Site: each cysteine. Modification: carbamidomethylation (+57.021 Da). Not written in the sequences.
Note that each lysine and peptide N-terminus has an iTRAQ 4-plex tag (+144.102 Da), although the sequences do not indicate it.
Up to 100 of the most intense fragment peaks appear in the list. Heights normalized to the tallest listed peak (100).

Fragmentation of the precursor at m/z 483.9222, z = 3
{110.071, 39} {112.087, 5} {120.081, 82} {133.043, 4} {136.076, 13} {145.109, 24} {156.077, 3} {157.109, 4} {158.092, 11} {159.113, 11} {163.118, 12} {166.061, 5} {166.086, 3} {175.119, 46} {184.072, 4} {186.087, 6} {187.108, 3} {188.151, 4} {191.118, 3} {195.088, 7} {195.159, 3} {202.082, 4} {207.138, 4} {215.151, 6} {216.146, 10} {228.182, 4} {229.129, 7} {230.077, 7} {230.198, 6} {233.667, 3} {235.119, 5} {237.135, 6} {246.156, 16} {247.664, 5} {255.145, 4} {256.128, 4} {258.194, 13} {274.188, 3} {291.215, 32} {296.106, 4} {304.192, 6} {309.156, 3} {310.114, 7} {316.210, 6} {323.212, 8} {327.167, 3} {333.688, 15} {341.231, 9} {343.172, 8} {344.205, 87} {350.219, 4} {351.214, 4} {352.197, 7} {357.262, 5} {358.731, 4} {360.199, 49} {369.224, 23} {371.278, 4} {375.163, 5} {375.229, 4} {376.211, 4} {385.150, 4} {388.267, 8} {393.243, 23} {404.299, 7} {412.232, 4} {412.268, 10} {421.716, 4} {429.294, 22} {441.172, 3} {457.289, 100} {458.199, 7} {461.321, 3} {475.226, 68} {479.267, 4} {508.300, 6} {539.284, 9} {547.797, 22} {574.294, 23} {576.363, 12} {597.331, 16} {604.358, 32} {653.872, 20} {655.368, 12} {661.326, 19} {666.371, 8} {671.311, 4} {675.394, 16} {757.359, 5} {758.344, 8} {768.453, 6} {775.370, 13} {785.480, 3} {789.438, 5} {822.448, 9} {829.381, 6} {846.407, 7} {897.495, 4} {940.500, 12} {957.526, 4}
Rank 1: AQIFANSVDNAR (confidence 0.99)
Molecular formula: C59[13C]3H100N19[15N]O20 | Precursor error: -3.2 ppm | Intensity explained: 59% | From protein: Keratin, type I cytoskeletal 18 (Krt18, P05784) | Position in protein: 131-142 | Protein's organism: Mus musculus
Ion assignments:
  457.29 b3
  344.21 b2
  120.08 imm(F)
  475.23 y4
  360.20 y3
  175.12 y1
  604.36 b4
  145.11 whole tag
  574.29 y5
  429.29 a3
  661.33 y6
  675.39 b5
  246.16 y2
  775.37 y7
  576.36 a4
  158.09 y1-NH3
  159.11 SV-CO internal
  216.15 b1
  758.34 y7-NH3
  343.17 y3-NH3
  229.13 y2-NH3
  458.20 y4-NH3
  230.08 DN internal
  846.41 y8
  829.38 y8-NH3
  186.09 AN internal
  316.21 a2
  112.09 imm(R-NH3)
  789.44 b6
  757.36 y7-H2O
  957.53 b8-H2O
  184.07 NS-H2O internal
  202.08 NS internal
  188.15 a1
  157.11 y1-H2O
  187.11 SV internal

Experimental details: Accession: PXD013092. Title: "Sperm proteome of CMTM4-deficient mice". Organism(s): Mus musculus. Conditions of this sample: material: sperm; itraq mix: Cmtm4 knockout and wild type. enzyme=trypsin. Acquisition was done on Q Exactive.